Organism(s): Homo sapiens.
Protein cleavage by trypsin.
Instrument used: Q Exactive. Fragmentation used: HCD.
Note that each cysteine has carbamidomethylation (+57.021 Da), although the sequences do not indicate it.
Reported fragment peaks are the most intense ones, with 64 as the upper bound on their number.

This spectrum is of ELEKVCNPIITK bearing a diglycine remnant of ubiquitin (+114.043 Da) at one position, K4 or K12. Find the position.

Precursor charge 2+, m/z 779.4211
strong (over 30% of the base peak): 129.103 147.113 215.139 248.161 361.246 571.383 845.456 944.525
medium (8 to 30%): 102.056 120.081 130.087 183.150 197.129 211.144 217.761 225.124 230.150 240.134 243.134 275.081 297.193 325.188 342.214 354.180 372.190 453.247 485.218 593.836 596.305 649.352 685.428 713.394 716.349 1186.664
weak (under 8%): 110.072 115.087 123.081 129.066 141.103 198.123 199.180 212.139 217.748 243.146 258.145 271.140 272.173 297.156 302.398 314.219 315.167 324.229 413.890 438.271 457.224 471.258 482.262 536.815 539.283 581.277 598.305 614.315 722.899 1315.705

The site that agrees with y(2) at 248.161, y(7) at 845.456 and y(8) at 944.525 is K4 and not K12. With the modification at K4, the peptide reads ELEK[GG]VCNPIITK.

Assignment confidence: near certain, 99%
Marked peaks: a(1) (102.056), y(1)-H2O (129.103), y(1)-NH3 (130.087), y(1) (147.113), internal-PI-CO (183.150), internal-PI (211.144), a(2) (215.139), b(2)-H2O (225.124), y(2)-H2O (230.150), b(2) (243.134), y(2) (248.161), internal-CN (275.081), internal-K[GG]V-CO (314.219), internal-PII (324.229), internal-NPI (325.188), internal-K[GG]V (342.214), internal-EK[GG]-H2O (354.180), y(3) (361.246), internal-EK[GG] (372.190), internal-NPII (438.271), internal-EK[GG]V-H2O (453.247), internal-EK[GG]V (471.258), internal-CNPI (485.218), y(5) (571.383), y(9)++ (593.836), b(4)-H2O (596.305), b(4) (614.315), y(10)-H2O++ (649.352), y(6) (685.428), y(7) (845.456), y(8) (944.525), y(9) (1186.664), y(10) (1315.705)